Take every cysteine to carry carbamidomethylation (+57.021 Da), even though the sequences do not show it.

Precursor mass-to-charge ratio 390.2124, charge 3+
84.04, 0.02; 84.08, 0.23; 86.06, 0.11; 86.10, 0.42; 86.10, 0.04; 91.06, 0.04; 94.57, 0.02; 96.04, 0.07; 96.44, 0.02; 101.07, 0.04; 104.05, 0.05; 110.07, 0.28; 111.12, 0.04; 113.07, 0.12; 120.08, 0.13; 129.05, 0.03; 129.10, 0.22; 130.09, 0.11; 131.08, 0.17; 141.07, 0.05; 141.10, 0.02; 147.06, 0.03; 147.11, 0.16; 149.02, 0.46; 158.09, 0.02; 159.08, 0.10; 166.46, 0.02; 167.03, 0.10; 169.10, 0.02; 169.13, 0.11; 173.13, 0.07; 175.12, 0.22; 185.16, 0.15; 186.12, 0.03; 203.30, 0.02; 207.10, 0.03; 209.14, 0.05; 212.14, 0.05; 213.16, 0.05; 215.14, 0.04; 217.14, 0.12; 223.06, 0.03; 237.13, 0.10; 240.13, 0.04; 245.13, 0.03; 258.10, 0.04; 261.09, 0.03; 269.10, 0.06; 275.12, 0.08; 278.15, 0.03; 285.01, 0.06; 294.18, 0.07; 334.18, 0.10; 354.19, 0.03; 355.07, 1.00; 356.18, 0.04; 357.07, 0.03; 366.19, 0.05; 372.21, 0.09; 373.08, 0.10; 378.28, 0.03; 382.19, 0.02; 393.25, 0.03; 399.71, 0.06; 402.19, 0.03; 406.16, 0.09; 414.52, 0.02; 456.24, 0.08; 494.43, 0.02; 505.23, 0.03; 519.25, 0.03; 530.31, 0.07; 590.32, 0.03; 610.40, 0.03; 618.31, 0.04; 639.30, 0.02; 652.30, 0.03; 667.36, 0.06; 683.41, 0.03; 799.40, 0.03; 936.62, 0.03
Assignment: GTVIMHHVFK
Chance of being right: 0.99
PTMs: none; Molecular formula: C54H85N15O12S; Error: -5.9 ppm; Explained intensity: 38%; Bonds covered: 8 of 9; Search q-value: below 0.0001; Source protein: Large ribosomal subunit assembly factor BipA (bipA, A0A0K2GJ89); Organism: Nitrospira moscoviensis
Assignments: immonium K-NH3 (84.08); immonium L/I (86.10); immonium M (104.05); immonium H (110.07); immonium F (120.08); y1-H2O (129.10); y1-NH3 (130.09); a2 (131.08); b2-H2O (141.07); y1 (147.11); b2 (159.08); b3-H2O (240.13); y2 (294.18); y5++ (334.18); internal-IMH (382.19); y3 (393.25); y6++ (399.71); internal-MHH (406.16); y7++ (456.24); internal-MHHV (505.23); internal-IMHH (519.25); y4 (530.31); y5 (667.36)

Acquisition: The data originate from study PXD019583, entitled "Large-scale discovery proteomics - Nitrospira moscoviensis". Derived from Nitrospira moscoviensis. Sample conditions: run type: fraction series; strain: M-1; genome: NZ_CP011801.1; material: cells; medium: NOB mineral salts medium with nitrite; setting: membrane bioreactor, steady state; extract: soluble protein fraction, high pH reversed-phase fractionated; fraction: high pH fraction 6. The proteins were cleaved with trypsin. The data come from Q Exactive.